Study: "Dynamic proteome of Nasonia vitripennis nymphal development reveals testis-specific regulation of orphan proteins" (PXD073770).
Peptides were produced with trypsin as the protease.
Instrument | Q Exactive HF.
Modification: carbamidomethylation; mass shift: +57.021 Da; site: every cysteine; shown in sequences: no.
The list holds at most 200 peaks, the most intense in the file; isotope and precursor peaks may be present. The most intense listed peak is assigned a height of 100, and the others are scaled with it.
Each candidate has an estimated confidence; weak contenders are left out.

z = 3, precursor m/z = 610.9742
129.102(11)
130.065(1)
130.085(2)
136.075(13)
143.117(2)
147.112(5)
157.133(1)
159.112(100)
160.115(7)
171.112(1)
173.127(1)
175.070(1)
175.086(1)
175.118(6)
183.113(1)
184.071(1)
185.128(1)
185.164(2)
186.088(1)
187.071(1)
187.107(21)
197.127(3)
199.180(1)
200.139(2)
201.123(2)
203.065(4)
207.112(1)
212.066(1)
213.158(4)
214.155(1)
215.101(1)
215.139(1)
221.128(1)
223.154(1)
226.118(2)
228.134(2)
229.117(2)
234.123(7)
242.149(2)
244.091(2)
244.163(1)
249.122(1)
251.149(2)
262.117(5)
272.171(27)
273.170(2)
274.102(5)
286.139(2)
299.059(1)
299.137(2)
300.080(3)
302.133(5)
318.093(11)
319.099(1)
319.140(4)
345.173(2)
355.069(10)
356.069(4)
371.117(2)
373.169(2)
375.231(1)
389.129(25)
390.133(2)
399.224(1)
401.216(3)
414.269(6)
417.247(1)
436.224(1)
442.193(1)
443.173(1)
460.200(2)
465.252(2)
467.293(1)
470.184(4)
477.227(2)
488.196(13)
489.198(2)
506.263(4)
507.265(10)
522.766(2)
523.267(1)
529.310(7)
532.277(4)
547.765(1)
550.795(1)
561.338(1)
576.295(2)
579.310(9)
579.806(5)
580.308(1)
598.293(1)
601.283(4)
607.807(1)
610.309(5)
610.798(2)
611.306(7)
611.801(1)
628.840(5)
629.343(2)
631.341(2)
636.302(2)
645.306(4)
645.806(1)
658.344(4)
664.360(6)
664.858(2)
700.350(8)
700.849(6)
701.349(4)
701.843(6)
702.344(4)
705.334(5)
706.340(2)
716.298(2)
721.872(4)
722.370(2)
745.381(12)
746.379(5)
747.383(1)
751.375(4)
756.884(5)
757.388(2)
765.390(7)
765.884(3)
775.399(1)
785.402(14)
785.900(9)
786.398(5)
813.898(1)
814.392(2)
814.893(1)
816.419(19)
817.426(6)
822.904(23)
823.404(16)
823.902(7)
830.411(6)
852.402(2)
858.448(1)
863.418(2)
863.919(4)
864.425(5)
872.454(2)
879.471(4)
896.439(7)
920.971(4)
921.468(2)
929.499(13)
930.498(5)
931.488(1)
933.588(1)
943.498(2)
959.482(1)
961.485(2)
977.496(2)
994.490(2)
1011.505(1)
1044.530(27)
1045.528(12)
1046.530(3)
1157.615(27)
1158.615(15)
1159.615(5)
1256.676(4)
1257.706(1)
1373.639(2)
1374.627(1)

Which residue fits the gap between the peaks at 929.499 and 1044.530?
Taking the difference yields 115.031, in agreement with aspartate (D), residue mass 115.027.

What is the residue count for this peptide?
Residues: 17.

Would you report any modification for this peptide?
No reportable modification.

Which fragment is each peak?
175.118	y1 +R
272.171	y2 +P
401.216	y3 +E
529.310	y4 +K
658.344	y5 +E
745.381	y6 +S
816.419	y7 +A
929.499	y8 +L
465.252	y8²⁺
1044.530	y9 +D
522.766	y9²⁺
1157.615	y10 +I
579.310	y10²⁺
1256.676	y11 +V
628.840	y11²⁺
664.360	y12²⁺ +A
721.872	y13²⁺ +D
765.390	y14²⁺ +S
822.904	y15²⁺ +D
187.107	b2 +SV
302.133	b3 +D
756.884	y14-NH3²⁺
813.898	y15-H2O²⁺
814.392	y15-NH3²⁺
863.418	y16-H2O²⁺
863.919	y16-NH3²⁺
159.112	a2
143.117	internal AV-CO
157.133	internal LA-CO
171.112	internal AV
175.070	internal DS-CO
185.128	internal LA
185.164	internal VI-CO
187.071	internal DA
201.123	internal ID-CO
203.065	internal DS
213.158	internal VI
215.101	internal VD
229.117	internal ID
274.102	internal SDA
286.139	internal DAV
300.080	internal DSD-H2O
318.093	internal DSD
345.173	internal SEK
373.169	internal SDAV
389.129	internal DSDA
399.224	internal DAVI
160.115	a2 isotope
319.099	internal DSD isotope
390.133	internal DSDA isotope
523.267	y9²⁺ isotope
579.806	y10²⁺ isotope
580.308	y10²⁺ 2nd isotope
629.343	y11²⁺ isotope
664.858	y12²⁺ isotope
722.370	y13²⁺ isotope
746.379	y6 isotope
747.383	y6 2nd isotope
757.388	y14-NH3²⁺ isotope
814.893	y15-NH3²⁺ isotope
817.426	y7 isotope
823.404	y15²⁺ isotope
823.902	y15²⁺ 2nd isotope
864.425	y16-NH3²⁺ isotope
930.498	y8 isotope
1045.528	y9 isotope
1046.530	y9 2nd isotope
1158.615	y10 isotope
1159.615	y10 2nd isotope

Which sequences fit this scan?
SVDSDAVIDLASEKEPR, 99%

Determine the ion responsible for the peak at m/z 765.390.
m/z 765.390 is assigned as y14²⁺, that is, the last 14 residues (SDAVIDLASEKEPR), charge 2+.

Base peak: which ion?
The peak at m/z 159.112 belongs to a2, i.e. the first 2 residues (SV), charge 1+, minus CO.

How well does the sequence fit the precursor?
The calculated m/z comes out at 610.9742, for an error of 0.0 ppm.

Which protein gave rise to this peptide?
Serrate RNA effector molecule homolog (A0A7M7GE06), residues 488 to 504; number of other genes with the same peptide: 5.